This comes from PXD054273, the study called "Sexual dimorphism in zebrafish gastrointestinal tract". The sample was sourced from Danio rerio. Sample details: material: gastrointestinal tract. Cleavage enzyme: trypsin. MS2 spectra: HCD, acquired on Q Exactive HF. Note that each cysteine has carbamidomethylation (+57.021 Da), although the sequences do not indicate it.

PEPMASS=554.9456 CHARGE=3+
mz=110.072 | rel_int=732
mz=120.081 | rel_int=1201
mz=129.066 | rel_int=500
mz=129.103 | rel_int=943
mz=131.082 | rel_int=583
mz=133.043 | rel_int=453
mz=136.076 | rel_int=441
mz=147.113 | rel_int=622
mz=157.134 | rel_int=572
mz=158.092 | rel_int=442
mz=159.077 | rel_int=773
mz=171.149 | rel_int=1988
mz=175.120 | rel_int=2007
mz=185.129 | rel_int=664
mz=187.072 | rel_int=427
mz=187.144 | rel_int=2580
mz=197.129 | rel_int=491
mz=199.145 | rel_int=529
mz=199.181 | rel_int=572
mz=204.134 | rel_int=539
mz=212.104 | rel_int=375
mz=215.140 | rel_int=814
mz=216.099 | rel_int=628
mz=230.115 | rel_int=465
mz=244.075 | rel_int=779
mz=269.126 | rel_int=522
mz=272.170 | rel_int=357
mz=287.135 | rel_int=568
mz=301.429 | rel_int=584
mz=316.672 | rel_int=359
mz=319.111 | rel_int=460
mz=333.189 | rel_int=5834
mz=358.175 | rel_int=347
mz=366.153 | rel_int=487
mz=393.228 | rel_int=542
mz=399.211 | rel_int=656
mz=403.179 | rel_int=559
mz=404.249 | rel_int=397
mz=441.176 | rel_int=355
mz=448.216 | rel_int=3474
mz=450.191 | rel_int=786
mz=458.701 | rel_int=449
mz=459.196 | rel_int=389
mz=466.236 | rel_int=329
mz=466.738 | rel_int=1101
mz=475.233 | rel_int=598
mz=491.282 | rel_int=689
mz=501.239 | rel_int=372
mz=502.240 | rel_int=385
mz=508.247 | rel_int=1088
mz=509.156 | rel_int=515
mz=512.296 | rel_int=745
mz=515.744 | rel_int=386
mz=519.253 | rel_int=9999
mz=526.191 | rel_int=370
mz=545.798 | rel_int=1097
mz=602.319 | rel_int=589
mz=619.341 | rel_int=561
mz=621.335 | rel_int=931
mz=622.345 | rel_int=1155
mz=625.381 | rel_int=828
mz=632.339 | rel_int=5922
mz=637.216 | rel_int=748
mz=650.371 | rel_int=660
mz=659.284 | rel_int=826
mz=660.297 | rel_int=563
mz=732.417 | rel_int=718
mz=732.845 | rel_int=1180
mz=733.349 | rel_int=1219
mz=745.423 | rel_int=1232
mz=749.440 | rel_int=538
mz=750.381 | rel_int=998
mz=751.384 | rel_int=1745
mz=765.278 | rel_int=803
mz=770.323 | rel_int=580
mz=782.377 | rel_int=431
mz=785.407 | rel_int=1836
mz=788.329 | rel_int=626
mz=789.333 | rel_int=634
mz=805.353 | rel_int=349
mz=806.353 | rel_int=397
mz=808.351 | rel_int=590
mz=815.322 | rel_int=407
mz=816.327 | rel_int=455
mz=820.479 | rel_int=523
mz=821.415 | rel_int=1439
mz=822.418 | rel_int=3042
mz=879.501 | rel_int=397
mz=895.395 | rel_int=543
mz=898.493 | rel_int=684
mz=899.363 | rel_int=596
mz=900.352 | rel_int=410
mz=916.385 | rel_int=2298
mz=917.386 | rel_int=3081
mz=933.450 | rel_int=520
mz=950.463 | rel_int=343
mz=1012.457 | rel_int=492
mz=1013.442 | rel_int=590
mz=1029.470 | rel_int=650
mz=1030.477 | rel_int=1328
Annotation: 175.12 = y1 +R, 272.17 = y2 +P, 650.37 = y6, 749.44 = y7 +V, 820.48 = y8 +A, 732.85 = y13++, 782.38 = y14++ +V, 199.15 = b2 +VV, 1013.44 = b9, 158.09 = y1-NH3, 732.42 = y7-NH3, 171.15 = a2, 110.07 = imm(H), 133.04 = imm(C(cam)), 733.35 = y13++ M+1
Sequence: VVSCMEHAVAAVHPR
Conf.: highly likely
Mass error: +1.2 ppm
Explained intensity: 12%
Cleavages seen: 7 of 14
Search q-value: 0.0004
Protein's organism: Danio rerio
Order taken from the database: S3-H7, A10-H13
Probably mixed in: ASQAEIDAFR (2+), giving 159.08 = b2, 287.14 = b3, 508.25 = y4, 621.34 = y5, 750.38 = y6, 821.42 = y7